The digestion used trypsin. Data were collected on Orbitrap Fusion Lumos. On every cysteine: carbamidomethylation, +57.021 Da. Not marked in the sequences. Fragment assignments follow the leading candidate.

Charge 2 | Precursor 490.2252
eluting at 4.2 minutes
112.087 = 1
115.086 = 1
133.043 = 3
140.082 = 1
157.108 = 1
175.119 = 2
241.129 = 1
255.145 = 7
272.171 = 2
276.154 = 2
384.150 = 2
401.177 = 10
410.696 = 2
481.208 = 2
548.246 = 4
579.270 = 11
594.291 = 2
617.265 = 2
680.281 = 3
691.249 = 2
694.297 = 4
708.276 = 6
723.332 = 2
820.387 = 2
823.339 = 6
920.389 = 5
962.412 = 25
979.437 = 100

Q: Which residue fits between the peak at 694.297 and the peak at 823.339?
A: That is a gap of 129.042, so it matches glutamate (E) (residue mass 129.043).

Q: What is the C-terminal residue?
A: R, that is, arginine.

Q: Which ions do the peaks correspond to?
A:
- 112.087: immonium R-NH3
- 133.043: immonium C(cam)
- 157.108: y1-H2O
- 175.119: y1
- 255.145: y2-NH3
- 272.171: y2
- 384.150: b3-NH3
- 401.177: b3
- 548.246: b4
- 579.270: y4
- 680.281: a5
- 691.249: b5-NH3
- 694.297: y5
- 708.276: b5
- 823.339: y6
- 979.437: precursor

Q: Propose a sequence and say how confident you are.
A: REDFCPR (99%)
Likely interfering peptide: CPELSCSK (2+, m/z 490.71): y4 481.208, y5 594.291, y6 723.332, y7 820.387